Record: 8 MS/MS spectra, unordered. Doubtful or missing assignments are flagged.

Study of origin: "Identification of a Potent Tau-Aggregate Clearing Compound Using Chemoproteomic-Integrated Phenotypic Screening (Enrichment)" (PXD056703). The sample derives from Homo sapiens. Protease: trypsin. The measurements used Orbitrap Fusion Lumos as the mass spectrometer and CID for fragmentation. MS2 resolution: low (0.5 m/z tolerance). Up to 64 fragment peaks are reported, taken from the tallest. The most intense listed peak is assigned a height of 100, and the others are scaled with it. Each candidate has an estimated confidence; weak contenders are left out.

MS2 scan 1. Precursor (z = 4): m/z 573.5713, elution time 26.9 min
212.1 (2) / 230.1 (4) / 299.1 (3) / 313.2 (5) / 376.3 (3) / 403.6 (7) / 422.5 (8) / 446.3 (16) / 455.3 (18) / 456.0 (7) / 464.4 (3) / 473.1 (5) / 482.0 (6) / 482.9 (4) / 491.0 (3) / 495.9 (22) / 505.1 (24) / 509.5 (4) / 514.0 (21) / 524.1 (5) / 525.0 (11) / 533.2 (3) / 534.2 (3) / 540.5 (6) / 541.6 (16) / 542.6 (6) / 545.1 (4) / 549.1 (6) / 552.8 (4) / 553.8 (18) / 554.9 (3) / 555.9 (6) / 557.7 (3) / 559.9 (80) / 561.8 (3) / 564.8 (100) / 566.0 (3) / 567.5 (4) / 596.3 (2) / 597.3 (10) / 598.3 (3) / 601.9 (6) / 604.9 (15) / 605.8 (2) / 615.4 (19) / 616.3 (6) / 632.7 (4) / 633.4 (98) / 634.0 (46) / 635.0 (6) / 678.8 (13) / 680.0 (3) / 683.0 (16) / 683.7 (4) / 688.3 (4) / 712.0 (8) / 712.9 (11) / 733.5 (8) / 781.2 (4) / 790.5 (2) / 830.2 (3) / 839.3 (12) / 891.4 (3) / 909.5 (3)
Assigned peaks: [(505.1, "y2 +EK(+229.16)"), (634.0, "y3 +E"), (604.9, "y6²⁺ +C(+57.02)GK(+229.16)"), (633.4, "y7²⁺ +G"), (683.0, "y8²⁺ +V"), (733.5, "y9²⁺ +T"), (839.3, "y11²⁺ +PN"), (559.9, "y11³⁺"), (678.8, "y12³⁺ +K(+229.16)"), (615.4, "b3 +EQK(+229.16)"), (712.0, "b4 +P"), (514.0, "b7²⁺ +NTV"), (616.3, "b3 iso1"), (635.0, "y3 iso1")]
Ranking: {"EQK(+229.16)PNTVGC(+57.02)GK(+229.16)EEK(+229.16)": 0.99}
Molecular formula: C89[13C]12H170N23[15N]3O31S; Monoisotopic mass: 2290.2560 Da; Explained intensity: 49%

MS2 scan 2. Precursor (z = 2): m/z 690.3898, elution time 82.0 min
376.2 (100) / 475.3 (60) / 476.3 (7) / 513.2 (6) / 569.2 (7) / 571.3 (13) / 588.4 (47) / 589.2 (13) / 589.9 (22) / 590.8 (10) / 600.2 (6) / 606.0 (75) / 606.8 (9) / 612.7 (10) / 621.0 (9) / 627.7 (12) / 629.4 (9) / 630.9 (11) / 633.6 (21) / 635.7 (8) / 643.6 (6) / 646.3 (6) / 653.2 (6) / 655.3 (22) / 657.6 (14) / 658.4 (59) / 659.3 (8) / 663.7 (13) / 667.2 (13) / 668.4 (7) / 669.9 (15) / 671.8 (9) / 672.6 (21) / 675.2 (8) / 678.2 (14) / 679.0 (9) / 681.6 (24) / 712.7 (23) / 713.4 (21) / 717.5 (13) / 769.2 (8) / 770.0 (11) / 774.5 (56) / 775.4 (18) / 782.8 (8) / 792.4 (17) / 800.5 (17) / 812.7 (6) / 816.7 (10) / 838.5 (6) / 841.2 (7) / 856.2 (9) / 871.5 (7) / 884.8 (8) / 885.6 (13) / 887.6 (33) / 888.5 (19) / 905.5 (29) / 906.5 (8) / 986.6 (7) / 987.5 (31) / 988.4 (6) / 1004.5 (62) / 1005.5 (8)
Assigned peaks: [(376.2, "y1 +K(+229.16)"), (475.3, "y2 +V"), (588.4, "y3 +L"), (717.5, "y4 +E"), (774.5, "y5 +G"), (887.6, "y6 +L"), (589.9, "y8²⁺ +YQ"), (792.4, "b7"), (905.5, "b8 +L"), (1004.5, "b9 +V"), (646.3, "b6-NH3"), (986.6, "b9-H2O"), (987.5, "b9-NH3"), (681.6, "precursor-H2O²⁺"), (906.5, "b8 iso1"), (988.4, "b9-NH3 iso1"), (1005.5, "b9 iso1")]
Ranking: {"SNYQLGELVK(+229.16)": 0.99}
Molecular formula: C59[13C]4H103N14[15N]O19; Monoisotopic mass: 1378.7659 Da; Explained intensity: 45%

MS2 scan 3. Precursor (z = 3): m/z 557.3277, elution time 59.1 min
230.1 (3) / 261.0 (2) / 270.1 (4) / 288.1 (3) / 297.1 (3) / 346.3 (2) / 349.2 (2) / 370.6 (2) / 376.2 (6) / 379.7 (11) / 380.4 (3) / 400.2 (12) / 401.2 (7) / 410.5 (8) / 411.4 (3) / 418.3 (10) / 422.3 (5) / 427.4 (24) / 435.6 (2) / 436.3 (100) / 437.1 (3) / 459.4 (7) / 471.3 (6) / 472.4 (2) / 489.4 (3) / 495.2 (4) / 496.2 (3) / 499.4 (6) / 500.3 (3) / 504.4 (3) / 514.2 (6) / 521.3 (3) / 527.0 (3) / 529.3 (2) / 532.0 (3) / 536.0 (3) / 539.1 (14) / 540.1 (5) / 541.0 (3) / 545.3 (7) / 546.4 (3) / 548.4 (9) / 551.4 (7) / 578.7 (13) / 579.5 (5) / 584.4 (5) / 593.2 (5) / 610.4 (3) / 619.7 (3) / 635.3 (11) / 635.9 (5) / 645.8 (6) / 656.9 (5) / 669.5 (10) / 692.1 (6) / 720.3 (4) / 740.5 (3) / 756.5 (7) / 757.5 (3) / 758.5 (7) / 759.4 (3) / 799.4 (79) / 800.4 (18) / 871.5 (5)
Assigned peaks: [(799.4, "y7"), (400.2, "y7²⁺"), (578.7, "y8²⁺ +K(+229.16)"), (635.3, "y9²⁺ +I"), (288.1, "b3 +SSI"), (514.2, "b5 +II"), (871.5, "b6 +K(+229.16)"), (436.3, "b6²⁺"), (427.4, "b6-H2O²⁺"), (800.4, "y7 iso1")]
Ranking: {"SSIIIK(+229.16)PSDPVER": 0.80, "something unlisted": 0.20}

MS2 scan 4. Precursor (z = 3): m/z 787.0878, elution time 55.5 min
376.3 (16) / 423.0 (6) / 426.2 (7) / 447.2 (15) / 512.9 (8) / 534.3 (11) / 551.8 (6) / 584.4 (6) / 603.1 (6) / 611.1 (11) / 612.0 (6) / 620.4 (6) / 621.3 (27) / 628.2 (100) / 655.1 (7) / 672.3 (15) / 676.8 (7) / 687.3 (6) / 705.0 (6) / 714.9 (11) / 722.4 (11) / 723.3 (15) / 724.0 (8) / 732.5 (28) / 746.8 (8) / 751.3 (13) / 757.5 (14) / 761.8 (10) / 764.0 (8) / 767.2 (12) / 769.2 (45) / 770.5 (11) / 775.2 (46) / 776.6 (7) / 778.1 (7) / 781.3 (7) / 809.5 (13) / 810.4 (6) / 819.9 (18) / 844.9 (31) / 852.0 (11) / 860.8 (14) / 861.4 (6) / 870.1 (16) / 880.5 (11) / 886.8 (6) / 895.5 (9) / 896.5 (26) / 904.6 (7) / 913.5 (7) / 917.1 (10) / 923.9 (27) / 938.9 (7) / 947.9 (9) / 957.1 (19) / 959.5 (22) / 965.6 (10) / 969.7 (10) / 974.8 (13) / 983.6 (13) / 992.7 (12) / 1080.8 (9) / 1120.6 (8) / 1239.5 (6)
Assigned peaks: [(376.3, "y1 +K(+229.16)"), (447.2, "y2 +A"), (534.3, "y3 +S"), (621.3, "y4 +S"), (722.4, "y5 +T"), (809.5, "y6 +S"), (896.5, "y7 +S"), (512.9, "y8²⁺ +Q"), (1239.5, "y10 +SQ"), (620.4, "y10²⁺"), (676.8, "y11²⁺ +L"), (1120.6, "b8"), (732.5, "b11²⁺ +SQQ"), (819.9, "b13²⁺ +SS"), (870.1, "b14²⁺ +T"), (913.5, "b15²⁺ +S"), (957.1, "b16²⁺ +S"), (992.7, "b17²⁺ +A"), (904.6, "b15-H2O²⁺"), (983.6, "b17-H2O²⁺"), (781.3, "precursor-H2O³⁺")]
Ranking: {"TTNK(+229.16)FEGLSQQSSTSSAK(+229.16)": 0.99}
Molecular formula: C94[13C]8H169N25[15N]2O36; Monoisotopic mass: 2358.2433 Da; Explained intensity: 32%

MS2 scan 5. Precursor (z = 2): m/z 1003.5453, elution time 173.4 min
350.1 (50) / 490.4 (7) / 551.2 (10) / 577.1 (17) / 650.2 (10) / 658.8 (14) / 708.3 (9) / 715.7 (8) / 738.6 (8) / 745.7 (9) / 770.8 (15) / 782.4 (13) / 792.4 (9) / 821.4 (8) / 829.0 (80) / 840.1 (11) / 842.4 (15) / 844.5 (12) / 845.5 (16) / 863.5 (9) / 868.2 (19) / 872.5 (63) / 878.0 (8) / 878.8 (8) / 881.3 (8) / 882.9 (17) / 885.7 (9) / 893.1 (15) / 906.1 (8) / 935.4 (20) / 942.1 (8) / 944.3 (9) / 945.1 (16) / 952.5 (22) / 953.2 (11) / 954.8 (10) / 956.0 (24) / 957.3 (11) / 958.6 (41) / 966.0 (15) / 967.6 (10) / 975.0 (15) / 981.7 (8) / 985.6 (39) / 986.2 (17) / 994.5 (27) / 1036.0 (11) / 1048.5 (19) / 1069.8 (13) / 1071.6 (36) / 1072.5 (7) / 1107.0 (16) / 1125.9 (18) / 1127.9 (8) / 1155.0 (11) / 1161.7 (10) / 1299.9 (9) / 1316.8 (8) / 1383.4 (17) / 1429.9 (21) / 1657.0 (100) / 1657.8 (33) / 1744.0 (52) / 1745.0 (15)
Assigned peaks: [(350.1, "y3 +SPF"), (577.1, "y5 +NI"), (821.4, "y7 +ML"), (935.4, "y8 +N"), (1048.5, "y9 +L"), (1161.7, "y10 +L"), (845.5, "b7"), (958.6, "b8 +L"), (1071.6, "b9 +L"), (1429.9, "b12 +NML"), (1657.0, "b14 +NI"), (1744.0, "b15 +S"), (994.5, "precursor-H2O²⁺"), (1072.5, "b9 iso1"), (1657.8, "b14 iso1"), (1745.0, "b15 iso1")]
Ranking: {"(+229.16)-VGASEATLLNMLNISPF": 0.99}
Molecular formula: C87[13C]4H149N20[15N]O27S; Monoisotopic mass: 2005.0757 Da; Explained intensity: 40%

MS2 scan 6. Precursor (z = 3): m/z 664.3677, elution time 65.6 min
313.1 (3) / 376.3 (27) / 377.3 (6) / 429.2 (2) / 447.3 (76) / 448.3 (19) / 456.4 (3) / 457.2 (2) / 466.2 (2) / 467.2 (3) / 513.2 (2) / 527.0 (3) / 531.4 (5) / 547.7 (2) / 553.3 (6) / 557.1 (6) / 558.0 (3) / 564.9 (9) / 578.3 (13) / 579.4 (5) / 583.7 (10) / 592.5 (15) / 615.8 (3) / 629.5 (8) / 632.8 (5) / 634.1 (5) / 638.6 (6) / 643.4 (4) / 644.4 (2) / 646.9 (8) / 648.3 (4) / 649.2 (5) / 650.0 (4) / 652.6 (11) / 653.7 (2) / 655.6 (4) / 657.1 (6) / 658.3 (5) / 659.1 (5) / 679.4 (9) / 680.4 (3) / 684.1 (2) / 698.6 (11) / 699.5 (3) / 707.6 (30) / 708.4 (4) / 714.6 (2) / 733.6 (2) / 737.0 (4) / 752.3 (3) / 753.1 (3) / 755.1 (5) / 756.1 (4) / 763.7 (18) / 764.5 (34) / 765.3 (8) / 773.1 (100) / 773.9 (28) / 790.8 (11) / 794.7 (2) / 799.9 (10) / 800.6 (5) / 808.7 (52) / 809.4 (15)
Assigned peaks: [(376.3, "y1 +K(+229.16)"), (447.3, "y2 +A"), (578.3, "y3 +M"), (679.4, "y4 +T"), (592.5, "b9²⁺"), (707.6, "b11²⁺ +ET"), (773.1, "b12²⁺ +M"), (808.7, "b13²⁺ +A"), (799.9, "b13-NH3²⁺ or b13-H2O²⁺"), (377.3, "y1 iso1"), (448.3, "y2 iso1"), (579.4, "y3 iso1"), (680.4, "y4 iso1")]
Ranking: {"VK(+229.16)NPEDLSAETMAK(+229.16)": 0.99}
Molecular formula: C80[13C]8H149N19[15N]2O28S; Monoisotopic mass: 1990.0811 Da; Explained intensity: 54%

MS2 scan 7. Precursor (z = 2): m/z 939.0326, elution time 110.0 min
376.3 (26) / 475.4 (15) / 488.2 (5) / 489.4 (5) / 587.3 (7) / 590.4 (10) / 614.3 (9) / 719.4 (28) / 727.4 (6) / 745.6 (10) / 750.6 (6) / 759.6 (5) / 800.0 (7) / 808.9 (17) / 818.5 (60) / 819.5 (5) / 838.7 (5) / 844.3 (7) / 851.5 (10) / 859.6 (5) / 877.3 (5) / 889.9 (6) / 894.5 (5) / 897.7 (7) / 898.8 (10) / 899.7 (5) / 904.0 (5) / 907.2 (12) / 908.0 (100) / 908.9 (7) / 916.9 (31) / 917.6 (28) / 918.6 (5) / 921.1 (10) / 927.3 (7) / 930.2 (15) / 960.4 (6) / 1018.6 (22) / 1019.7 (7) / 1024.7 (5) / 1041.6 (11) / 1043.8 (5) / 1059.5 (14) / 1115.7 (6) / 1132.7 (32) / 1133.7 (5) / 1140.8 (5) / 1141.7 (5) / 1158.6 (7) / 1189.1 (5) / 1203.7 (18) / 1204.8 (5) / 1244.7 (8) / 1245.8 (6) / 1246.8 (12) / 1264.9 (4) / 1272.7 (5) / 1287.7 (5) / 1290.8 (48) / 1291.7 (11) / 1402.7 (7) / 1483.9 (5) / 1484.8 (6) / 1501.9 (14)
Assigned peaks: [(376.3, "y1 +K(+229.16)"), (475.4, "y2 +V"), (590.4, "y3 +D"), (719.4, "y4 +E"), (818.5, "y5 +V"), (917.6, "y6 +V"), (1018.6, "y7 +T"), (1132.7, "y8 +N"), (1203.7, "y9 +A"), (1290.8, "y10 +S"), (759.6, "y13²⁺ +GGL"), (808.9, "y14²⁺ +V"), (587.3, "b6"), (745.6, "b8 +SA"), (859.6, "b9 +N"), (1059.5, "b11 +TV"), (1158.6, "b12 +V"), (1287.7, "b13 +E"), (1402.7, "b14 +D"), (1501.9, "b15 +V"), (1115.7, "y8-NH3"), (1272.7, "y10-H2O"), (727.4, "b8-H2O"), (1041.6, "b11-H2O"), (1140.8, "b12-H2O"), (1483.9, "b15-H2O"), (1484.8, "b15-NH3"), (930.2, "precursor-H2O²⁺"), (819.5, "y5 iso1"), (918.6, "y6 iso1"), (1019.7, "y7 iso1"), (1133.7, "y8 iso1"), (1204.8, "y9 iso1"), (1291.7, "y10 iso1")]
Ranking: {"IFVGGLSANTVVEDVK(+229.16)": 0.99}
Molecular formula: C82[13C]4H142N19[15N]O26; Monoisotopic mass: 1876.0509 Da; Explained intensity: 60%

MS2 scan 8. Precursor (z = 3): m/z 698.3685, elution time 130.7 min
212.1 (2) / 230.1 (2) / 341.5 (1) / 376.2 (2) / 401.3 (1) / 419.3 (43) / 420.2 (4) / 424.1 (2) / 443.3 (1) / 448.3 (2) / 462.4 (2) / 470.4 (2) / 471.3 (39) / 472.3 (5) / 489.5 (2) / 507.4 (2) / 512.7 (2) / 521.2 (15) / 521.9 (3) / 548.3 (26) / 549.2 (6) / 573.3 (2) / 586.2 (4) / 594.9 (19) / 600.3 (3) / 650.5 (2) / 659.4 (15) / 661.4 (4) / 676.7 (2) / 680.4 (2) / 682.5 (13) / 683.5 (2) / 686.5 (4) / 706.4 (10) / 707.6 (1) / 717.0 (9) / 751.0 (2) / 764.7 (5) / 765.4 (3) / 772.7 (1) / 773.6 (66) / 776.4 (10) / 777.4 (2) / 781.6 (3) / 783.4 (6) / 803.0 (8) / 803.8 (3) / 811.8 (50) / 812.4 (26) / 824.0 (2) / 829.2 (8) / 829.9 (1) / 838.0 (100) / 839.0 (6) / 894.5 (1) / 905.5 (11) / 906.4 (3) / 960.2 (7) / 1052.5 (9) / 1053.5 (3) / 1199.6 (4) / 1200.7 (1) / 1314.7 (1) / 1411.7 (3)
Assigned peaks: [(419.3, "y3 +PFR"), (548.3, "y4 +E"), (661.4, "y5 +L"), (776.4, "y6 +D"), (905.5, "y7 +E"), (1052.5, "y8 +F"), (1199.6, "y9 +F"), (600.3, "y9²⁺"), (1314.7, "y10 +D"), (1411.7, "y11 +P"), (706.4, "y11²⁺"), (811.8, "y13²⁺ +PN"), (471.3, "b2 +K(+229.16)I"), (682.5, "b4 +PN"), (894.5, "b6 +PD"), (521.2, "b7²⁺ +F"), (594.9, "b8²⁺ +F"), (659.4, "b9²⁺ +E"), (717.0, "b10²⁺ +D"), (773.6, "b11²⁺ +L"), (838.0, "b12²⁺ +E"), (960.2, "b14²⁺ +PF"), (803.0, "y13-H2O²⁺"), (650.5, "b9-H2O²⁺"), (420.2, "y3 iso1"), (472.3, "b2 iso1"), (549.2, "y4 iso1"), (683.5, "b4 iso1"), (777.4, "y6 iso1"), (906.4, "y7 iso1"), (1053.5, "y8 iso1"), (1200.7, "y9 iso1")]
Ranking: {"K(+229.16)IPNPDFFEDLEPFR": 0.99}
Molecular formula: C96[13C]4H146N21[15N]O27; Monoisotopic mass: 2092.0832 Da; Explained intensity: 82%